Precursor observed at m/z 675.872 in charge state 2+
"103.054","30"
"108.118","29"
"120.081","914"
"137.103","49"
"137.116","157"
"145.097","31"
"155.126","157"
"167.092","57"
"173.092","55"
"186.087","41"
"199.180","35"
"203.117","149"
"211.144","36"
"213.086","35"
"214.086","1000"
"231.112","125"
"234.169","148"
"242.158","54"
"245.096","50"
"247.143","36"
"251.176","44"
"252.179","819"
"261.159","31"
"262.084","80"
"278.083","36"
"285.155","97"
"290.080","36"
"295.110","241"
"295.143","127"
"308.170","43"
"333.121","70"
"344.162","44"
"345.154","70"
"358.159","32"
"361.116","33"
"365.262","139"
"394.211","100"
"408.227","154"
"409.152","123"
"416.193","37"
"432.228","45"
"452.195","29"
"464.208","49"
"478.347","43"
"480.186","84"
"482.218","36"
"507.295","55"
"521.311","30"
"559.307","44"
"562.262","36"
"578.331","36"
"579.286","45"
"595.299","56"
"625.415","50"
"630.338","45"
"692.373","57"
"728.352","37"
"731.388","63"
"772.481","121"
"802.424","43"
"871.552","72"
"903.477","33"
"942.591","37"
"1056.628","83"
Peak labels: y(1) 155.126; y(2) 252.179; y(3) 365.262; y(4) 478.347; y(5) 625.415; y(6) 772.481; y(7) 871.552; y(8) 942.591; y(9) 1056.628; b(2) 295.110; b(3) 409.152; b(4) 480.186; y(1)-18 137.116; y(2)-18 234.169; b(2)-64 231.112; b(3)-64 345.154; b(4)-64 416.193; a(4) 452.195; NA internal 186.087; LP internal 211.144; VF internal 247.143; FL internal 261.159; M(+15.99)N internal 262.084; NAV internal 285.155; FF internal 295.143; M(+15.99)NA internal 333.121; VFF internal 394.211; FFL internal 408.227; VFFL internal 507.295; FFLL internal 521.311; F immonium 120.081
Candidate peptides:
#1 FM(+15.99)NAVFFLLPK(+8.01) | 0.99
Elemental formula: C61[13C]6H99N11[15N]2O14S | Theoretical neutral mass: 1349.7297 Da | Share of listed intensity explained: 64% | Bonds covered: 9 of 10 | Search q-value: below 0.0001 | Organism: Homo sapiens | Order not fixed by the main ion series: F1-M2

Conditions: The biological source of the sample is Homo sapiens. Recorded for this sample: strain: HEK293T; material: nuclear extract pull-down; extract: mononucleosome pull-down, in-gel digest; bait: H2AK119ub1 mononucleosome and unmodified H2A mononucleosome mixed. The proteins underwent trypsin digestion. Note that the data were acquired on Q Exactive with HCD fragmentation.